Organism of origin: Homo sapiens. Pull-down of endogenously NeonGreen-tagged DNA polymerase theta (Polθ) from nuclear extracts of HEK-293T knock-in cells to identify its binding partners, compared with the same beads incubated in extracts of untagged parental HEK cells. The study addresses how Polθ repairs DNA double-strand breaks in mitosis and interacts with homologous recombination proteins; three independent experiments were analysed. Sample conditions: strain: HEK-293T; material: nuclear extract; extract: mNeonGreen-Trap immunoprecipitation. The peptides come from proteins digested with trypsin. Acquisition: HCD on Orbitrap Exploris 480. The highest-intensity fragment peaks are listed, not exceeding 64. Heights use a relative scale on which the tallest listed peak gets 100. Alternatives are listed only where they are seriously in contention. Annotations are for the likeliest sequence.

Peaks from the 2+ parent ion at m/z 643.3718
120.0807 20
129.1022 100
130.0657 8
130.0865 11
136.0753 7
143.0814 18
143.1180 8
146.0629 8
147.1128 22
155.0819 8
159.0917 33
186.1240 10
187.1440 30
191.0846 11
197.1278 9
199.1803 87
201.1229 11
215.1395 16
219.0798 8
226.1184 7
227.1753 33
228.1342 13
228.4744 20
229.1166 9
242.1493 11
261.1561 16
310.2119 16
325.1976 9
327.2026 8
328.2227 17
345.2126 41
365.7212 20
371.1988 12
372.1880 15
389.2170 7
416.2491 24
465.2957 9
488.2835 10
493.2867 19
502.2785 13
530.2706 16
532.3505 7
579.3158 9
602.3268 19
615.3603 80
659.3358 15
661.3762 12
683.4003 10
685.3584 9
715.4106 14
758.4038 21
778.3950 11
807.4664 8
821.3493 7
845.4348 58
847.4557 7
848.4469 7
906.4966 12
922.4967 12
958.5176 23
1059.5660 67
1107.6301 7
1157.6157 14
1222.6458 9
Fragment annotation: 147.11: y1; 345.21: y3; 416.25: y4; 659.34: y6; 758.40: y7; 845.43: y8; 958.52: y9; 1059.57: y10; 227.18: b2; 328.22: b3; 129.10: y1-H2O; 130.09: y1-NH3; 327.20: y3-H2O; 310.21: b3-H2O; 199.18: a2
Leading candidate: LITLSVQDAPTK
Probability correct: 99%
Mods: none
Elemental formula: C57H100N14O19
Error: +0.1 ppm
Likely co-fragmented peptide: MSMKEVDEQMLNVQNK/3 at m/z 641.97, with 219.08: b2; 261.16: y2; 389.22: y3; 488.28: y4; 602.33: y5; 715.41: y6; 821.35: b7